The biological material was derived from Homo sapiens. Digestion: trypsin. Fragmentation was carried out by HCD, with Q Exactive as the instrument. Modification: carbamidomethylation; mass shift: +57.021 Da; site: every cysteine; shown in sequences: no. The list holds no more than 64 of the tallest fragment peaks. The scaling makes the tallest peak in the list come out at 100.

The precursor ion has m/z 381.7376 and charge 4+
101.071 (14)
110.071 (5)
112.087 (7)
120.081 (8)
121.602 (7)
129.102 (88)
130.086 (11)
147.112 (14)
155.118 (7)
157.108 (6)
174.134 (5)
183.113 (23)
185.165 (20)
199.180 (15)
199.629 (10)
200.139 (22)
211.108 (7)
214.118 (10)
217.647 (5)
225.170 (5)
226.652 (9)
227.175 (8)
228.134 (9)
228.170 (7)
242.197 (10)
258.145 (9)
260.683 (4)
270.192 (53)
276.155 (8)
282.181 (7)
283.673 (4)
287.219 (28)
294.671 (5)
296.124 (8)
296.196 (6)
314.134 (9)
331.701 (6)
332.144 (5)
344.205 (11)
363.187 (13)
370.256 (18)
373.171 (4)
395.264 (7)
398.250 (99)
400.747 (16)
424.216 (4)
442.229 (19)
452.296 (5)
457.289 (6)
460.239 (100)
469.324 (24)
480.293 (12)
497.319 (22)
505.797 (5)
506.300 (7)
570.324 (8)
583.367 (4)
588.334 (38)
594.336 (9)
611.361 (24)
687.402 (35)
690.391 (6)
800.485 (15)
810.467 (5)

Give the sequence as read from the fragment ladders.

With m/z 381.7376 and charge 4+, the precursor has a neutral mass of 1522.921 Da.

y series, read from the C-terminus, starting from water plus a proton (19.018):
y1 147.112: +128.094 = K
y2 276.155: +129.043 = E
y3 363.187: +87.032 = S
y4 460.239: +97.052 = P
y5 588.334: +128.095 = K
y6 687.402: +99.068 = V
y7 800.485: +113.083 = L/I
Step from the final y ion to the whole peptide (MH+): 723.44 = a gap (residues unknown)

b series | from N-terminus | start H+ (1.007):
b2 270.192: +269.185 = possibly L/I + R (order not shown)
b3 398.250: +128.058 = Q
b4 497.319: +99.069 = V
b5 611.361: +114.042 = N

Between the cleavages of b 611.361 and y 800.485, by the precursor mass: 113.09 = L/I

From these steps alone: {269.185}QVNLLVKPSEK. Leu and Ile weigh the same, so both are written L.

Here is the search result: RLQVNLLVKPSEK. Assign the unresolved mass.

RL weighs 269.185, for the gap of 269.185.
Its calculated mass is 1522.920 Da, and the precursor gives 1522.921.

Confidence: very strong
What each peak is: imm(Q) (101.071) | imm(R-NH3) (112.087) | y1-H2O (129.102) | y1-NH3 (130.086) | y1 (147.112) | internal LL-CO (199.180) | b3²⁺ (199.629) | internal QV-CO (200.139) | internal VN (214.118) | internal LL (227.175) | internal QV (228.134) | internal VK (228.170) | a2 (242.197) | y2-H2O (258.145) | b2 (270.192) | y2 (276.155) | y5²⁺ (294.671) | internal PSE-H2O (296.124) | internal PSE (314.134) | y6²⁺ (344.205) | y3 (363.187) | a3 (370.256) | b3 (398.250) | y7²⁺ (400.747) | y4-H2O (442.229) | y8²⁺ (457.289) | y4 (460.239) | a4 (469.324) | b4-NH3 (480.293) | b4 (497.319) | y9-NH3²⁺ (505.797) | y5-H2O (570.324) | a5 (583.367) | y5 (588.334) | b5-NH3 (594.336) | b5 (611.361) | y6 (687.402) | y7 (800.485)